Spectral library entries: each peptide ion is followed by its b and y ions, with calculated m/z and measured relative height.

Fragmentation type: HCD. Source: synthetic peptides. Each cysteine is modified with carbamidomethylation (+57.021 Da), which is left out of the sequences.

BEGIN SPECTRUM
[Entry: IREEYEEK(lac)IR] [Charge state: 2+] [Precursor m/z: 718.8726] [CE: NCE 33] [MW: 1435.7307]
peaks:
[1262.63, 0.16] <b9>
[1167.55, 0.46] <y8>
[1149.54, 0.53] <b8>
[1038.51, 0.20] <y7>
[949.43, 0.29] <b7>
[909.47, 0.33] <y6>
[820.38, 0.17] <b6>
[746.40, 0.11] <y5>
[691.34, 0.05] <b5>
[662.33, 0.06] <y9^2>
[617.36, 0.18] <y4>
[575.27, 0.13] <b8^2>
[528.28, 0.14] <b4>
[488.32, 0.19] <y3>
[399.24, 0.07] <b3>
[288.20, 0.12] <y2>
[270.19, 0.08] <b2>
[175.12, 1.00] <y1>
END SPECTRUM

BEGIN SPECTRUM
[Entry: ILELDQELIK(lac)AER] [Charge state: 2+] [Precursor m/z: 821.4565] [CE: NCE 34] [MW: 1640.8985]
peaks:
[1528.82, 0.06] <y12>
[1415.74, 0.64] <y11>
[1286.70, 0.62] <y10>
[1173.61, 1.00] <y9>
[1058.58, 0.59] <y8>
[954.51, 0.04] <b8>
[930.53, 0.41] <y7>
[841.43, 0.07] <b7>
[801.48, 0.45] <y6>
[712.39, 0.04] <b6>
[688.40, 0.45] <y5>
[584.33, 0.04] <b5>
[575.31, 0.53] <y4>
[469.30, 0.03] <b4>
[375.20, 0.31] <y3>
[356.22, 0.46] <b3>
[304.16, 0.10] <y2>
[227.18, 0.68] <b2>
[175.12, 0.28] <y1>
END SPECTRUM

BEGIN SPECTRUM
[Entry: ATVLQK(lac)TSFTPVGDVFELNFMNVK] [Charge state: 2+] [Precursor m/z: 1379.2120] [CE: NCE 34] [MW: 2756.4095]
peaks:
[1943.96, 0.10] <y17>
[1856.93, 0.12] <y16>
[1709.86, 0.37] <y15>
[1608.81, 1.00] <y14>
[1412.69, 0.44] <y12>
[1240.64, 0.25] <y10>
[1141.57, 0.30] <y9>
[994.50, 0.24] <y8>
[972.48, 0.08] <y17^2>
[865.46, 0.60] <y7>
[814.47, 0.11] <b7>
[752.38, 0.72] <y6>
[713.42, 0.28] <b6>
[638.33, 0.49] <y5>
[513.30, 0.26] <b5>
[491.26, 0.39] <y4>
[385.24, 0.45] <b4>
[360.22, 0.46] <y3>
[272.16, 0.50] <b3>
[246.18, 0.13] <y2>
[173.09, 0.20] <b2>
[147.11, 0.14] <y1>
END SPECTRUM

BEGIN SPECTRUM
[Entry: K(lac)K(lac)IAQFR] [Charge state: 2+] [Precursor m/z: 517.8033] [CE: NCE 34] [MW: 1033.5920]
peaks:
[834.48, 0.39] <y6>
[713.42, 0.01] <b5>
[634.37, 1.00] <y5>
[585.36, 0.02] <b4>
[521.28, 0.48] <y4>
[514.32, 0.08] <b3>
[450.25, 0.09] <y3>
[417.75, 0.01] <y6^2>
[401.24, 0.23] <b2>
[322.19, 0.08] <y2>
[175.12, 0.11] <y1>
END SPECTRUM

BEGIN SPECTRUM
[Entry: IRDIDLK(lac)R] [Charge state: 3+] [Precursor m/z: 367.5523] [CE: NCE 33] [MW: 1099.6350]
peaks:
[831.46, 0.01] <y6>
[726.41, 0.02] <b6>
[716.43, 0.02] <y5>
[613.33, 0.70] <b5>
[603.35, 0.29] <y4>
[498.30, 0.27] <b4>
[494.28, 0.10] <y7^2>
[488.32, 0.61] <y3>
[385.22, 0.99] <b3>
[375.24, 1.00] <y2>
[307.17, 0.01] <b5^2>
[270.19, 0.12] <b2>
[249.66, 0.01] <b4^2>
[244.66, 0.06] <y3^2>
[193.11, 0.11] <b3^2>
[188.12, 0.01] <y2^2>
[175.12, 0.56] <y1>
[135.60, 0.01] <b2^2>
END SPECTRUM

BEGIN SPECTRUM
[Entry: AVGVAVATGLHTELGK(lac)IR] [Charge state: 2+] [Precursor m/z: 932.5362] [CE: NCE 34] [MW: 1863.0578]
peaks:
[1693.96, 0.07] <y16>
[1537.87, 0.44] <y14>
[1466.83, 0.41] <y13>
[1367.76, 1.00] <y12>
[1319.73, 0.02] <b14>
[1296.73, 0.73] <y11>
[1206.65, 0.03] <b13>
[1195.68, 0.64] <y10>
[1138.66, 0.14] <y9>
[1077.61, 0.02] <b12>
[1025.57, 0.51] <y8>
[976.56, 0.05] <b11>
[888.51, 0.35] <y7>
[847.48, 0.16] <y16^2>
[839.50, 0.02] <b10>
[818.97, 0.03] <y15^2>
[787.47, 0.10] <y6>
[769.44, 0.19] <y14^2>
[733.92, 0.13] <y13^2>
[684.39, 0.13] <y12^2>
[669.39, 0.04] <b8>
[658.42, 0.22] <y5>
[648.87, 0.09] <y11^2>
[598.34, 0.04] <y10^2>
[568.35, 0.04] <b7>
[545.34, 0.13] <y4>
[497.31, 0.09] <b6>
[488.32, 0.02] <y3>
[398.24, 0.44] <b5>
[327.20, 0.24] <b4>
[288.20, 0.09] <y2>
[228.13, 0.52] <b3>
[175.12, 0.23] <y1>
[171.11, 0.18] <b2>
END SPECTRUM

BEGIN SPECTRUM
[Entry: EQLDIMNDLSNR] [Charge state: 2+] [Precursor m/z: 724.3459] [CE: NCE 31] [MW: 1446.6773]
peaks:
[1318.64, 0.02] <y11>
[1190.58, 0.44] <y10>
[1077.50, 0.58] <y9>
[962.47, 0.39] <y8>
[849.39, 0.73] <y7>
[844.39, 0.05] <b7>
[730.34, 0.03] <b6>
[718.35, 0.69] <y6>
[604.30, 0.22] <y5>
[599.30, 0.04] <b5>
[595.80, 0.01] <y10^2>
[539.25, 0.04] <y9^2>
[489.28, 0.46] <y4>
[486.22, 0.15] <b4>
[376.19, 0.17] <y3>
[289.16, 0.10] <y2>
[258.11, 1.00] <b2>
[175.12, 0.90] <y1>
END SPECTRUM

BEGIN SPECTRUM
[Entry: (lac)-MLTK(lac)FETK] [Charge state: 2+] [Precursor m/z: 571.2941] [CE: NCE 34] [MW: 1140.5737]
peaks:
[938.52, 0.35] <y7>
[825.44, 1.00] <y6>
[724.39, 0.61] <y5>
[524.27, 0.69] <y4>
[418.20, 0.03] <b3>
[413.22, 0.10] <y6^2>
[377.20, 0.16] <y3>
[362.70, 0.04] <y5^2>
[317.15, 0.18] <b2>
[248.16, 0.58] <y2>
[204.07, 0.26] <b1>
[147.11, 0.25] <y1>
END SPECTRUM

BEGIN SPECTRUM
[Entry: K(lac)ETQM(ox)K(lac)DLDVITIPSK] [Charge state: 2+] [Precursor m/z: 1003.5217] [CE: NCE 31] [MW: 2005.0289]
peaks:
[1676.88, 0.02] <y14>
[1575.83, 0.01] <y13>
[1562.76, 0.03] <b12>
[1461.71, 0.01] <b11>
[1447.77, 0.03] <y12>
[1348.63, 0.05] <b10>
[1300.74, 0.07] <y11>
[1249.56, 0.01] <b9>
[1134.53, 0.03] <b8>
[1100.62, 0.07] <y10>
[1021.45, 0.03] <b7>
[985.59, 0.03] <y9>
[906.42, 0.03] <b6>
[903.46, 0.01] <y15^2>
[872.51, 0.03] <y8>
[838.94, 0.01] <y14^2>
[788.42, 0.04] <y13^2>
[757.48, 0.04] <y7>
[731.36, 0.03] <b11^2>
[706.31, 0.01] <b5>
[674.82, 0.01] <b10^2>
[658.41, 0.03] <y6>
[559.27, 0.08] <b4>
[545.33, 0.11] <y5>
[444.28, 0.08] <y4>
[431.21, 0.11] <b3>
[331.20, 1.00] <y3>
[330.17, 0.10] <b2>
[234.14, 0.05] <y2>
[147.11, 0.16] <y1>
END SPECTRUM